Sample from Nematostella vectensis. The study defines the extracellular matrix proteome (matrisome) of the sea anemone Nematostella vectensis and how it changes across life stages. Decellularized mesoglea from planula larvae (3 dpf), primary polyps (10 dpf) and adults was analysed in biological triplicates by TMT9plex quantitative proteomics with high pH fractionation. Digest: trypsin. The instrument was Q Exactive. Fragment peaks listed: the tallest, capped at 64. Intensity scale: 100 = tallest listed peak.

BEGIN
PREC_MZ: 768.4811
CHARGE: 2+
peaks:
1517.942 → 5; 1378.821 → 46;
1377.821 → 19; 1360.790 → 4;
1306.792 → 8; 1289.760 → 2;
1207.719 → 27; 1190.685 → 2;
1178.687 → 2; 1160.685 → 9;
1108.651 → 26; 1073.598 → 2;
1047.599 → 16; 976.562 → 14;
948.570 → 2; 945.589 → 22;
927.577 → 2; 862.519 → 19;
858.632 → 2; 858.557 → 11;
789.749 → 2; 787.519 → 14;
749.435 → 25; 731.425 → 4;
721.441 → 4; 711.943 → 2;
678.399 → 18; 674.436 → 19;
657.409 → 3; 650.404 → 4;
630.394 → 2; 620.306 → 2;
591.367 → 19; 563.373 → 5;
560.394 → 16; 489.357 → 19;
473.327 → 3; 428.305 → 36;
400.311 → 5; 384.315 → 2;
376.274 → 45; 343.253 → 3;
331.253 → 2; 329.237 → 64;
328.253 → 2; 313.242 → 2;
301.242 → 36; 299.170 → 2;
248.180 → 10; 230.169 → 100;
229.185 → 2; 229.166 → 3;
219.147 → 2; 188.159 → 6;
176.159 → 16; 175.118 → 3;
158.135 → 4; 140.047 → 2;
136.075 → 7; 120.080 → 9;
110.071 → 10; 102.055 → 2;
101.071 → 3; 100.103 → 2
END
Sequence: (tmt)-VVYSALNALK(tmt) (confidence 99%)
Elemental formula: C66[13C]8H124N14[15N]2O18
Monoisotopic mass: 1534.9489 Da
Precursor mass error: -0.8 ppm
Intensity explained: 77%
Cleavages seen: 9 of 9
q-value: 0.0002
Protein: Anoctamin (NEMVEDRAFT_v1g10892, A7STD6)
Protein positions: 56-65
Stretches of unproven order: none
Fragment annotation:
  136.075 imm. Y
  230.169 cleaved tag
  299.170 internal-ALN
  301.242 a1
  329.237 b1
  376.274 y1
  400.311 a2
  428.305 b2
  489.357 y2
  560.394 y3
  563.373 a3
  591.367 b3
  650.404 a4
  657.409 y4-NH3
  674.436 y4
  678.399 b4
  721.441 a5
  731.425 b5-H2O
  749.435 b5
  787.519 y5
  858.557 y6
  862.519 b6
  927.577 y7-H2O
  945.589 y7
  948.570 a7
  976.562 b7
  1047.599 b8
  1108.651 y8
  1160.685 b9
  1190.685 y9-NH3
  1207.719 y9